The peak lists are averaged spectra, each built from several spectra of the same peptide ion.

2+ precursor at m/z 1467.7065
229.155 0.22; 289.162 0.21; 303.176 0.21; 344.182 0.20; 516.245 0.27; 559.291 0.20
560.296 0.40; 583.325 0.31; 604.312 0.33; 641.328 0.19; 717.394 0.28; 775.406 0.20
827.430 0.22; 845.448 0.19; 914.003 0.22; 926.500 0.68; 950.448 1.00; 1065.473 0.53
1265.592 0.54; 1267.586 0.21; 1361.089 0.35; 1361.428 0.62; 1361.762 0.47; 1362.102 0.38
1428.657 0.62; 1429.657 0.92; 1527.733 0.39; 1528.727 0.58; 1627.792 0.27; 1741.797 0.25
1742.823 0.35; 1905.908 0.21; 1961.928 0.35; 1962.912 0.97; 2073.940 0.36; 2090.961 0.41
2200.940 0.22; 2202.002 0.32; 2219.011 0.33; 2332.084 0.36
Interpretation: GAAQYLLQQGYDVVYSIDGGFEAWQR, probability 90%
Modified residues: none | Chemical formula: C134H192N34O41 | Intensity explained: 47%
Labelled peaks:
950.448,y8
1429.657,y12 13C
1428.657,y12
1528.727,y13 13C
1265.592,y11
1065.473,y9
560.296,y4
1527.733,y13
1961.928,y17
1742.823,y15 13C
604.312,b6
717.394,b7
1741.797,y15
827.430,b8-H2O
303.176,y2
845.448,b8

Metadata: The material is from Escherichia coli. MS2 fragmentation method: HCD.